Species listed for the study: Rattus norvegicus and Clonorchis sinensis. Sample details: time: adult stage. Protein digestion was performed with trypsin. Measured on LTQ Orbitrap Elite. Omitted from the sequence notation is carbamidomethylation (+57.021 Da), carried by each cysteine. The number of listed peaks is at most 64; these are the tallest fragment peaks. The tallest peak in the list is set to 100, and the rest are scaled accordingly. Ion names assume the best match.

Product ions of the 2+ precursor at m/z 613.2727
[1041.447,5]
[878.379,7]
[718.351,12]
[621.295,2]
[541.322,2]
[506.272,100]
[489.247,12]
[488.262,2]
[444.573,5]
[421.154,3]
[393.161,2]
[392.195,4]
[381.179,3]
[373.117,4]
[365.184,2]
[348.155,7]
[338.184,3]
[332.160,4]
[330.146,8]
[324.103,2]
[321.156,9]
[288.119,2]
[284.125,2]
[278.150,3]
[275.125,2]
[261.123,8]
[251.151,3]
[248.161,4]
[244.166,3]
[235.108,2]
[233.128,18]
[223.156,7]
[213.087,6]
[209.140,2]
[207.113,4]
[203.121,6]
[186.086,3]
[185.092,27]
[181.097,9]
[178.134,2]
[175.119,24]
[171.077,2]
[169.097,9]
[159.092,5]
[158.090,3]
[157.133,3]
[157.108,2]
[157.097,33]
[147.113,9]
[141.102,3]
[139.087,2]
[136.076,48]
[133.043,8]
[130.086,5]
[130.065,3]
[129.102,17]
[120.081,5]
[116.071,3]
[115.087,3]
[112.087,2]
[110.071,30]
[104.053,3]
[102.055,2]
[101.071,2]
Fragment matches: 175.119 -> y1 +R; 338.184 -> y2 +Y; 506.272 -> y4 +PA; 621.295 -> y5 +D; 718.351 -> y6 +P; 878.379 -> y7 +C; 1041.447 -> y8 +Y; 185.092 -> b2 +SP; 348.155 -> b3 +Y; 157.108 -> y1-H2O; 158.090 -> y1-NH3; 321.156 -> y2-NH3; 392.195 -> y3-NH3; 488.262 -> y4-H2O; 489.247 -> y4-NH3; 330.146 -> b3-H2O; 157.097 -> a2; 141.102 -> int PA-CO; 169.097 -> int PA; 207.113 -> int AY-CO; 213.087 -> int PD; 233.128 -> int PY-CO; 235.108 -> int AY; 261.123 -> int PY; 284.125 -> int DPA; 324.103 -> int YC; 332.160 -> int PAY; 373.117 -> int CPD; 381.179 -> int PDPA; 421.154 -> int PYC; 112.087 -> imm(R-NH3); 133.043 -> imm(C(cam)); 136.076 -> imm(Y)
Assignment: SPYCPDPAYR - 0.99
Mods: only the fixed ones | Monoisotopic mass: 1224.5234 Da | Precursor mass error: +6.1 ppm | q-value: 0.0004 | Protein's organism: Clonorchis sinensis